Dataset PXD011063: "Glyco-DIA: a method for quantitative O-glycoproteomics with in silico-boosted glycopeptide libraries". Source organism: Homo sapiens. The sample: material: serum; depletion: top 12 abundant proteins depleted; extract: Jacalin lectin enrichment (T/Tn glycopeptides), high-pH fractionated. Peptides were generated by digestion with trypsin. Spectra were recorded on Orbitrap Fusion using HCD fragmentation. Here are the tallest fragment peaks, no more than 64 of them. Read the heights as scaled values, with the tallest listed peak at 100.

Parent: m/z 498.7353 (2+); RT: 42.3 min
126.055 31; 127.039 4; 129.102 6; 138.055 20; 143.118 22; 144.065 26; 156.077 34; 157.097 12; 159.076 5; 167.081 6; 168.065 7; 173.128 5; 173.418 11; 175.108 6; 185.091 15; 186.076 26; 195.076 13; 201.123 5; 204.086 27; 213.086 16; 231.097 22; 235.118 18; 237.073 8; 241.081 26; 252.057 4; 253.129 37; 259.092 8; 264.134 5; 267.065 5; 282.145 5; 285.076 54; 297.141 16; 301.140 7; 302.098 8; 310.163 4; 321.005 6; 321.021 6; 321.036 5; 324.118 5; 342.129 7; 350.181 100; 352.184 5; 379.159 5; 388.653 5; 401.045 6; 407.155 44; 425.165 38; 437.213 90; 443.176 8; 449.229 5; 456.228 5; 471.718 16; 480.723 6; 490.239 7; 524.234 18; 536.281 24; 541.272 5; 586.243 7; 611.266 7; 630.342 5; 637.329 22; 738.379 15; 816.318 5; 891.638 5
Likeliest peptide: EETTVSPPH, probability 99%
PTMs: none
Chemical formula: C42H65N11O17
Error: +0.1 ppm
Explained intensity: 42%
Bond coverage: 7 of 8
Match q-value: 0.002
Source protein: Kininogen-1 (KNG1, P01042)
Residues: 398-406
Organism: Homo sapiens
Measured neutral mass: 995.456 Da
Cleavage: one end was not made by the enzyme
Stretches of unproven order: none
Annotated peaks:
  156.077 y1
  253.129 y2
  350.181 y3
  437.213 y4
  536.281 y5
  637.329 y6
  738.379 y7
  259.092 b2
  235.118 y2-H2O
  310.163 y6-H2O(2+)
  241.081 b2-H2O
  342.129 b3-H2O
  443.176 b4-H2O
  231.097 a2
  264.134 int. SPP-H2O
  282.145 int. SPP